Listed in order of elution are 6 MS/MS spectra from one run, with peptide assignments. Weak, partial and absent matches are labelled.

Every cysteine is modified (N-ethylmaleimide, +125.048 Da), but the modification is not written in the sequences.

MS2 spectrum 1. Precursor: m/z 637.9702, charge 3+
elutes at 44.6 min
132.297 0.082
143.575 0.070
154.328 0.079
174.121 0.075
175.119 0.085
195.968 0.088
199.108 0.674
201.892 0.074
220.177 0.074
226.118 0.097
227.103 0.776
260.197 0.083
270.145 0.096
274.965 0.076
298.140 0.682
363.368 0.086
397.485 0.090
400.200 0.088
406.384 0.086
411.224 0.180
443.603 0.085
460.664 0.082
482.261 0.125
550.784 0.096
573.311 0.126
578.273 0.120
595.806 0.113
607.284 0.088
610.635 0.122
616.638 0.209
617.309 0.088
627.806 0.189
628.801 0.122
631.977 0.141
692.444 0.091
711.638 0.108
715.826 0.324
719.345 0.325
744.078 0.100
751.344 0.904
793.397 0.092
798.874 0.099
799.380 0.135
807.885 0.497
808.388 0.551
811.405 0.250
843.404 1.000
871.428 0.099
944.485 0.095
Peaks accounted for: y14++ at 843.40, y12++ at 751.34, b2 at 227.10, b3 at 298.14, a2 at 199.11, y13++ M+1 at 808.39, y13++ at 807.89, y12-CH4SO++ at 719.35, y11++ at 715.83, y14-CH4SO++ at 811.41, parent-CH4SO+++ at 616.64, b4 at 411.22, y13-NH3++ at 799.38, b5 at 482.26, y4 at 578.27, y13-H2O++ at 798.87, a3 at 270.15, y1 at 175.12
Likeliest peptide: [Delta:H(2)C(2)]-EAALAEEQSNKHQM[Oxidation]QR
Estimated probability: 40%
Observed mass: 1910.889 Da

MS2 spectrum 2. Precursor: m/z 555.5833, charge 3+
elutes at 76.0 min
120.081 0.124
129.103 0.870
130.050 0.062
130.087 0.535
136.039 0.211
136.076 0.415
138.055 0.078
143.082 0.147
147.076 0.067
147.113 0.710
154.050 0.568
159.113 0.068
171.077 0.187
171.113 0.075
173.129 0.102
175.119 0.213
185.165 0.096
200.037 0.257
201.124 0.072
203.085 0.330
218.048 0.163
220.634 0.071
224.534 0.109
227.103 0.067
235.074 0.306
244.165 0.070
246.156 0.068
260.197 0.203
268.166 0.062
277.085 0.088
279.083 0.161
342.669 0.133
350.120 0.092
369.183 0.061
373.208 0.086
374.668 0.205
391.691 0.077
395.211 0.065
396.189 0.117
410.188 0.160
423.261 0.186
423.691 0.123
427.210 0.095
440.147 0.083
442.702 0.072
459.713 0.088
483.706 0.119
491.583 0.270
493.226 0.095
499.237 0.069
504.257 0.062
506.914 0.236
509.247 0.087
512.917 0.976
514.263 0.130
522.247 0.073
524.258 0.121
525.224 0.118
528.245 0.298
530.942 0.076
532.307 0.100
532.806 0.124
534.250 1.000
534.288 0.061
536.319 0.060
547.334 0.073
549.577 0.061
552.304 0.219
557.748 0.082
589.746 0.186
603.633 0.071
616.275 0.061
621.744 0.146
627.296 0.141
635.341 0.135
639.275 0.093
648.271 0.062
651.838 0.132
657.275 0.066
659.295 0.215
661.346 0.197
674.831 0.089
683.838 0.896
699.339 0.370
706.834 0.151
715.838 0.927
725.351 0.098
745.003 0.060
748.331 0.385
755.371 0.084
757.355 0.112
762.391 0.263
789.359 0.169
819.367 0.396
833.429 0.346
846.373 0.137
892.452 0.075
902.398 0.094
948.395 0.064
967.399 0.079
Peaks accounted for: parent-CH4SO+++ at 534.25, y11++ at 715.84, y1-H2O at 129.10, y1 at 147.11, y1-NH3 at 130.09, Y immonium at 136.08, b7 at 819.37, b6 at 748.33, b2 at 235.07, y4 at 552.30, y10++ at 659.30, b6++ at 374.67, y2 at 260.20, b2-CH4SO at 171.08, y3 at 423.26, y12++ at 789.36, b7++ at 410.19, y11-H2O++ at 706.83, b10++ at 621.74, y6 at 846.37, internal LRED at 514.26, y6++ at 423.69, y12-CH4SO++ at 757.36, b7-CH4SO at 755.37, b4 at 504.26, y4-H2O at 534.29, b5-NH3 at 616.28, parent-H2O+++ at 549.58
Likeliest peptide: SM[Oxidation]LREDAMM[Dioxidation]EYLK
Estimated probability: 65%
Lower-ranked matches: SM[Oxidation]LREDAM[Dioxidation]MEYLK, 25%
Positional isomers that this scan does not fully resolve.
Observed mass: 1663.728 Da

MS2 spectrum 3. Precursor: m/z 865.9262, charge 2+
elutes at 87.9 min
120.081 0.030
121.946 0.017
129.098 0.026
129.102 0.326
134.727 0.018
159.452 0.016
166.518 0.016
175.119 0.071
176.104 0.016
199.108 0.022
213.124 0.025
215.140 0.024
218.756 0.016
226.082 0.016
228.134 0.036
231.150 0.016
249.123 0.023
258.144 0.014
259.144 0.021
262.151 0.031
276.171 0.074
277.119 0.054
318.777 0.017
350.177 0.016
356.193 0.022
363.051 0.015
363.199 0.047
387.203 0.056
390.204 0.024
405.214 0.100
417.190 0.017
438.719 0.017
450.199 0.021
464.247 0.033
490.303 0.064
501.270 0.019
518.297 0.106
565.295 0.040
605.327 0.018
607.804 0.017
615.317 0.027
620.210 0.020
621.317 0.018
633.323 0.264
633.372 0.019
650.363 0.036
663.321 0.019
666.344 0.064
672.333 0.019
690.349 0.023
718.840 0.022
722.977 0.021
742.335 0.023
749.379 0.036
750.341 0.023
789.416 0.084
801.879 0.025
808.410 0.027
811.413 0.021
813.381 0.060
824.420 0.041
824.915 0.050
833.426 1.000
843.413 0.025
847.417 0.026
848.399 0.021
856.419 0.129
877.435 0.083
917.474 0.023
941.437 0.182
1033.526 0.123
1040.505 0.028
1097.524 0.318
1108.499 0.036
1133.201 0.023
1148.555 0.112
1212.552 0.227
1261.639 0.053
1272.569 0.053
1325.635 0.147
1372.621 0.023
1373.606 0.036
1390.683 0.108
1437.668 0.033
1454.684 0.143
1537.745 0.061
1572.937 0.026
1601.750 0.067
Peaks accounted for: parent-CH4SO++ at 833.43, y10 at 1097.52, b5 at 633.32, y11 at 1212.55, y8 at 941.44, y12 at 1325.64, y13 at 1454.68, parent-H2O++ at 856.42, y10-CH4SO at 1033.53, y11-CH4SO at 1148.56, y13-CH4SO at 1390.68, b4 at 518.30, b3 at 405.21, b7 at 789.42, y8-CH4SO at 877.44, b2 at 276.17, y1 at 175.12, y14 at 1601.75, y6 at 666.34, a4 at 490.30, y14-CH4SO at 1537.75, y7 at 813.38, b3-H2O at 387.20, internal FE at 277.12, y12-CH4SO at 1261.64, y3 at 363.20, y5 at 565.30, y7-CH4SO at 749.38, internal VQ at 228.13, y4 at 464.25, y2 at 262.15, F immonium at 120.08, y9 at 1040.51, b5-H2O at 615.32, internal FEI at 390.20, b6 at 690.35, b8 at 917.47, internal FE-CO at 249.12, y13-H2O++ at 718.84, b2-NH3 at 259.14, y12++ at 663.32, b6-H2O at 672.33, b4-NH3 at 501.27, a5 at 605.33
Likeliest peptide: KFEIDGVQM[Oxidation]TTTTSR selected as M+1
Estimated probability: 99%
Explained intensity: 76%
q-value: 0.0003
Observed mass: 1729.838 Da (M+1 peak)

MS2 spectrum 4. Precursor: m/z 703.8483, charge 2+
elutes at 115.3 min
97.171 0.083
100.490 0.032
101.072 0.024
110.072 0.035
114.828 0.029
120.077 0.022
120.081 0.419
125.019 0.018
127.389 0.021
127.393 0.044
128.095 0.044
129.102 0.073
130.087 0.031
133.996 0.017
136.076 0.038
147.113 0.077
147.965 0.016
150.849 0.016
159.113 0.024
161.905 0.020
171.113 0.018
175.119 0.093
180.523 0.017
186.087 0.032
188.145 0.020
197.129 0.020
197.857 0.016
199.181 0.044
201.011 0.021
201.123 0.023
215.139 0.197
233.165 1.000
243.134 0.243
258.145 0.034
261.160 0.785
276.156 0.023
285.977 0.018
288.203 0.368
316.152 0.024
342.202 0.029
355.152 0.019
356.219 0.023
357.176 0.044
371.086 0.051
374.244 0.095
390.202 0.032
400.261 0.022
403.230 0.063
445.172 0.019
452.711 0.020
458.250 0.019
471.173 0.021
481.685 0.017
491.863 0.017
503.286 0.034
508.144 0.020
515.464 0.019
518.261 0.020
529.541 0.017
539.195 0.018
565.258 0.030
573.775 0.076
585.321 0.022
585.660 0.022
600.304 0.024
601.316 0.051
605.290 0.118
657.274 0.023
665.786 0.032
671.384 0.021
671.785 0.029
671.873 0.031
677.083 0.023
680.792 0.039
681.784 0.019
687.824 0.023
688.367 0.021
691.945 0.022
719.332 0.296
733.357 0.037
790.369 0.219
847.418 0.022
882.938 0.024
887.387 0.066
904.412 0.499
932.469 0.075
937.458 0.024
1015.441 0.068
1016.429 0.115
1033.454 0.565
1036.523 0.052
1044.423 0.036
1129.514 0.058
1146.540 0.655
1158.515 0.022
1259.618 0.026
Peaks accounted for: a2 at 233.17, b2 at 261.16, y10 at 1146.54, y9 at 1033.45, y8 at 904.41, F immonium at 120.08, y2 at 288.20, y6 at 719.33, internal IQ[Deamidated] at 243.13, y7 at 790.37, internal IQ[Deamidated]-CO at 215.14, y5 at 605.29, y9-NH3 at 1016.43, b3 at 374.24, y1 at 175.12, y10++ at 573.78, y9-H2O at 1015.44, y8-NH3 at 887.39, y3 at 403.23, y10-NH3 at 1129.51, internal IQ[Deamidated]N at 357.18, b4 at 503.29, internal NA at 186.09, y10-NH3++ at 565.26, y11 at 1259.62, b5-NH3 at 600.30, internal IIQ[Deamidated] at 356.22, b6 at 688.37, y8++ at 452.71, y4 at 518.26
Likeliest peptide: FIIQ[Deamidated]NANSDDLR
Estimated probability: 99%
Explained intensity: 77%
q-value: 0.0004
Organism: Drosophila melanogaster
Observed mass: 1405.682 Da

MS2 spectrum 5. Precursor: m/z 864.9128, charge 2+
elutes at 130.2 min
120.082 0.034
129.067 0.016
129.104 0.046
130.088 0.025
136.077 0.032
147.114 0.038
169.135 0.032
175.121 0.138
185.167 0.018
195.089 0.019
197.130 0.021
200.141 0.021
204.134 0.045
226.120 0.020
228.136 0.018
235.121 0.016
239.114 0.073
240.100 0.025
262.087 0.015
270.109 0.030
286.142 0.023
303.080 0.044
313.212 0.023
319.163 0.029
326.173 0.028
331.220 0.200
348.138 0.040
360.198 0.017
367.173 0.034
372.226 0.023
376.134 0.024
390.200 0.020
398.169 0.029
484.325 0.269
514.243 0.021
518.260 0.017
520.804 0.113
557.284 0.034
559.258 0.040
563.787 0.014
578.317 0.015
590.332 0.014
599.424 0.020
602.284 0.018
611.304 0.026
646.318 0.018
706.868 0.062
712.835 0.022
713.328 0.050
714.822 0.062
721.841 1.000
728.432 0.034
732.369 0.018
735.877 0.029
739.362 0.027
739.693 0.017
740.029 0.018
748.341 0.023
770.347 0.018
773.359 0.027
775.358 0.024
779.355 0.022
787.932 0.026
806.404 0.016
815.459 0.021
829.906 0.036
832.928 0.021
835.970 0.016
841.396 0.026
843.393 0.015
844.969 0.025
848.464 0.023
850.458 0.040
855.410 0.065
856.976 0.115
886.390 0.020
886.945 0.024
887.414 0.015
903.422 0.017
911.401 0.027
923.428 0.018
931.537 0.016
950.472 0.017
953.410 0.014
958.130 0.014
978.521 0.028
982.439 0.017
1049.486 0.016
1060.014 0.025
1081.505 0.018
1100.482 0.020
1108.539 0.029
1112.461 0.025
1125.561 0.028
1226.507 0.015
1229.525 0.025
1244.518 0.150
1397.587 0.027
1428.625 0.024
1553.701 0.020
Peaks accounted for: y11++ at 721.84, y2 at 331.22, y1 at 175.12, parent-H2O++ at 855.41, y11-NH3++ at 713.33, y8++ at 559.26, F immonium at 120.08, Y immonium at 136.08, internal PV-CO at 169.14, internal GDP at 270.11, internal PVE at 326.17, b12 at 1397.59, y6 at 841.40, b6 at 611.30, y9-NH3 at 1229.53, b3 at 286.14, y2-H2O at 313.21, y11-H2O++ at 712.84, y12++ at 779.36, internal PV at 197.13, y8-NH3 at 1100.48, b13 at 1553.70, y12-H2O++ at 770.35, internal PVEFE at 602.28, b8 at 887.41, y7-NH3 at 953.41
Likeliest peptide: IGDPVEFEMTYDRR selected as M+1
Estimated probability: 50%
Observed mass: 1727.811 Da (M+1 peak)

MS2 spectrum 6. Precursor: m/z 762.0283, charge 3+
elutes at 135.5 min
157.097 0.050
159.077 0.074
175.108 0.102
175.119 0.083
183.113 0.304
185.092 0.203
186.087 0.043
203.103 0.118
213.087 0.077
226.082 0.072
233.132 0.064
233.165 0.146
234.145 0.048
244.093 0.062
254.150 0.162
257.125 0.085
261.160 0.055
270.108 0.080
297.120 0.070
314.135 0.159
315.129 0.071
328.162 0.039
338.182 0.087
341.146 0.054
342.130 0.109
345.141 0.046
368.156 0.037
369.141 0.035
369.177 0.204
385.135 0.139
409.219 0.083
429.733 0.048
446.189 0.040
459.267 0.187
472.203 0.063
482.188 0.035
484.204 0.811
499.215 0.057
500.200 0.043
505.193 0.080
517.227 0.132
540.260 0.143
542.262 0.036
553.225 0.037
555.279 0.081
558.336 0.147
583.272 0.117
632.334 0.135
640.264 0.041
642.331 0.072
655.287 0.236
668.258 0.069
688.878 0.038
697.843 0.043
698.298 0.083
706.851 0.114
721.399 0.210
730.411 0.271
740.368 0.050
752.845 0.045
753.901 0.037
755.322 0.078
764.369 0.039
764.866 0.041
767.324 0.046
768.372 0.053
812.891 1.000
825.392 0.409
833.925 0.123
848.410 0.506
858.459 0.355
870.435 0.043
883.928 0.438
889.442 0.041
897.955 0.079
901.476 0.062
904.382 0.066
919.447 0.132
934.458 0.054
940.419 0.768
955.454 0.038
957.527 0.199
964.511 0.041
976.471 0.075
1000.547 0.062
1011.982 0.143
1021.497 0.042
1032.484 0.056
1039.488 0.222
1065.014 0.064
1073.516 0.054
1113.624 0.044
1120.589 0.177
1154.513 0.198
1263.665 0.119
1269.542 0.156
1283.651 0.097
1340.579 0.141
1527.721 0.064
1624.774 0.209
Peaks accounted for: y13++ at 812.89, y14++ at 848.41, y15++ at 883.93, y7 at 858.46, y6 at 721.40, y13 at 1624.77, b2-H2O at 185.09, y8 at 957.53, y4 at 459.27, y9 at 1120.59, b3-H2O at 314.14, y5 at 558.34, b5 at 517.23, y16++ at 919.45, b2 at 203.10, y11++ at 706.85, internal PDE at 342.13, a2 at 175.11, y10 at 1283.65, internal NAA at 257.13, y1 at 175.12, internal PDEY at 505.19, y17++ at 976.47, y10++ at 642.33, internal ENA at 315.13, internal ENA-H2O at 297.12, internal PDEYY at 668.26, y12 at 1527.72, b5-H2O at 499.22, y18-NH3++ at 1032.48, y7++ at 429.73, internal TEN at 345.14, internal PDEYYV at 767.32, y11-H2O++ at 697.84, b5-NH3 at 500.20, y12++ M+1 at 764.87, b4 at 446.19, internal NAAA at 328.16, y12++ at 764.37
Likeliest peptide: TTENAAAPDEYYVHYVGLNR selected as M+1
Estimated probability: 99%
Explained intensity: 44%
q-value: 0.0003
Organism: Drosophila melanogaster
Observed mass: 2283.063 Da (M+1 peak)

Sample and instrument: The sample was taken from Drosophila melanogaster. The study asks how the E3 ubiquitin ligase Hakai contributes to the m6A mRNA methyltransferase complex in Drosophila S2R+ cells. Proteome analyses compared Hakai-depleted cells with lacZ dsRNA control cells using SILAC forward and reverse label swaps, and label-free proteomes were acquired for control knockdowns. Digestion: trypsin. Measured on Q Exactive Plus (HCD).